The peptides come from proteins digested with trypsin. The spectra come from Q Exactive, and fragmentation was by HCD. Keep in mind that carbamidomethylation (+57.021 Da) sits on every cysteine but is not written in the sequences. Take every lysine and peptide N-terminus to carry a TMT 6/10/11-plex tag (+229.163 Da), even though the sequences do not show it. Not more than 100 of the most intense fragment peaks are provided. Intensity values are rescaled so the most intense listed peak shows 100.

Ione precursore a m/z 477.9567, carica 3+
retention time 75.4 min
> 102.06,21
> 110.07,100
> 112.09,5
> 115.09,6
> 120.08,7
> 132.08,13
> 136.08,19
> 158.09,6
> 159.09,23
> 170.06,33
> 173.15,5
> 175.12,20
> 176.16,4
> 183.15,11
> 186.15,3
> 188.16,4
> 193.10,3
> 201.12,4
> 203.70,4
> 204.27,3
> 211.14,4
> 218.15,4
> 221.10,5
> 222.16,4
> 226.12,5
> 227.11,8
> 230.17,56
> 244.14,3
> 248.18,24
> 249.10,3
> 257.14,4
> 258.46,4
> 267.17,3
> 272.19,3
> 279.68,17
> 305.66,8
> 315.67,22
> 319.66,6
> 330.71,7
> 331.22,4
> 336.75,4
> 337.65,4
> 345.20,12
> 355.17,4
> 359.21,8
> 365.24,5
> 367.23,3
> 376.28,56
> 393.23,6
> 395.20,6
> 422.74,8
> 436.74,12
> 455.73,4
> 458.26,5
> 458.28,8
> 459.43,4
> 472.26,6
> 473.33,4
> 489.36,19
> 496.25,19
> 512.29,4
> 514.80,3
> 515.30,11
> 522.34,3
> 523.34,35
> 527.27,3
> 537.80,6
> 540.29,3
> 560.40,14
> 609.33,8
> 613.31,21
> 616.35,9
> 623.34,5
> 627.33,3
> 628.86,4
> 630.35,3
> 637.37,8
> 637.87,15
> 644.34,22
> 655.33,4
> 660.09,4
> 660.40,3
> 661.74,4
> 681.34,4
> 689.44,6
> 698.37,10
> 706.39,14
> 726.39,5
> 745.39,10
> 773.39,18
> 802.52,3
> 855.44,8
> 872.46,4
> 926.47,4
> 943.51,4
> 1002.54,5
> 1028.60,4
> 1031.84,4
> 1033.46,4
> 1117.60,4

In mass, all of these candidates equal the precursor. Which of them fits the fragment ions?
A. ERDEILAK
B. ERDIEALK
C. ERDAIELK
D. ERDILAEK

B
Per candidate, the matched b and y ions number 8 for A, 12 for B, 8 for C and 6 for D.

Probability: 0.99
Peak labels: 102.06 Imm-E; 112.09 Imm-R-NH3; 230.17 intact tag; 272.19 y3-NH3 2+; 315.67 b3 2+; 331.22 a1; 359.21 b1; 376.28 y1; 436.74 b5 2+; 472.26 b6 2+; 489.36 y2; 560.40 y3; 613.31 b3-NH3; 630.35 b3; 689.44 y4; 726.39 b4-NH3; 802.52 y5; 855.44 b5-NH3; 872.46 b5; 926.47 b6-NH3; 943.51 b6
Probable co-eluting peptide: DLGEEHFK (3+), giving 515.30 b3; 523.34 y2; 644.34 b4; 660.40 y3; 773.39 b5